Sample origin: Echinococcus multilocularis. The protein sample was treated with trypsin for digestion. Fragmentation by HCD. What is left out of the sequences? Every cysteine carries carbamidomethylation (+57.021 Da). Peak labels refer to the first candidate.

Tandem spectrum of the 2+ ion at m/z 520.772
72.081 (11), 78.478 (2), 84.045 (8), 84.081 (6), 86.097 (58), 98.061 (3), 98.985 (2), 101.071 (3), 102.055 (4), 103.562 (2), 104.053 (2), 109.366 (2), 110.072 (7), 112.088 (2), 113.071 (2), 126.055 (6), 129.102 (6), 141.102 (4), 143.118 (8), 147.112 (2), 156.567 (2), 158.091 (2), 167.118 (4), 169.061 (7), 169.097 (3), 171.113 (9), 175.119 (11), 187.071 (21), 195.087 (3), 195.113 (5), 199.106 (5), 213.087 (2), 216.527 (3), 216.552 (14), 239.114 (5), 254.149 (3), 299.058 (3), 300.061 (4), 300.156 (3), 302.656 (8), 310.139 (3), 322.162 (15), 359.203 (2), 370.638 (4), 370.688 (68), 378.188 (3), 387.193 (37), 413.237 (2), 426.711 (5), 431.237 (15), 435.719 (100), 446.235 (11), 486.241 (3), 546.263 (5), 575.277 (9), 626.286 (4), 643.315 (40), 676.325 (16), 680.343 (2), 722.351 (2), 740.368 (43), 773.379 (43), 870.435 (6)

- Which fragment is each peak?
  {"72.081": "V immonium", "84.045": "E-H2O immonium", "102.055": "E immonium", "112.088": "R-NH3 immonium", "143.118": "a2", "158.091": "y1-NH3", "171.113": "b2", "175.119": "y1", "359.203": "y3", "378.188": "y7-H2O^2+", "387.193": "y7^2+", "426.711": "y8-H2O^2+", "435.719": "y8^2+", "446.235": "y4", "575.277": "y5", "676.325": "y6", "773.379": "y7", "870.435": "y8"}

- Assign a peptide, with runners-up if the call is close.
  VAPPTESPSR (prob. 0.99)
Likely also present: EGIPPDQQR, charge 2, m/z 520.26; its peaks: b2 187.071, b3 300.156, y3 431.237, y4 546.263, y5 643.315, y6 740.368